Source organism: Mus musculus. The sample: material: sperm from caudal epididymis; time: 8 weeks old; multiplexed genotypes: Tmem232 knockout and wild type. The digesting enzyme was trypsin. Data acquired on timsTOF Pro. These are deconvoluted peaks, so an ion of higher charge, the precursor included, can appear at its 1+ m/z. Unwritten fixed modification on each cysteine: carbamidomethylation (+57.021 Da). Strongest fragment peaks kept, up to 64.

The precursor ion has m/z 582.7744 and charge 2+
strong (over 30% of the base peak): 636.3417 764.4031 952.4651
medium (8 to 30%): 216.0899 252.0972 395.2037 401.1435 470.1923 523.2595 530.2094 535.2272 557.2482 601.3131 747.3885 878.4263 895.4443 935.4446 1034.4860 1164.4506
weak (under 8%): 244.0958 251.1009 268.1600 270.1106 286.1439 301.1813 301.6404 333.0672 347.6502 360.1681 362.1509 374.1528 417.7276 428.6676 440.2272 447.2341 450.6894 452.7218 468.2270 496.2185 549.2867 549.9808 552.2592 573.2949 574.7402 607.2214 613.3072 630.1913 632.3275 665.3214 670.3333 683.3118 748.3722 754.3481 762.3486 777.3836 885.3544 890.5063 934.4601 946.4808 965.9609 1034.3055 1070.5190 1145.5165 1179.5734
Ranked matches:
1. [+26.0157]-DAGMQLQGYR (0.85)
PTMs: an acetaldehyde adduct on the N-terminus
Mass error: -4.4 ppm
Cleavages seen: 6 of 9
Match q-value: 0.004
Neutral mass: 1163.534 Da
Stretches of unproven order: D1-A2, G8-R10
Identified fragments: y8 952.4651, y6 764.4031, y5 636.3417, y3 395.2037, y7 895.4443, y4 523.2595, y8-NH3 935.4446, y6-NH3 747.3885, b3-H2O 252.0972, b4 401.1435, y7-NH3 878.4263, b3 270.1106, y8-NH3++ 468.2270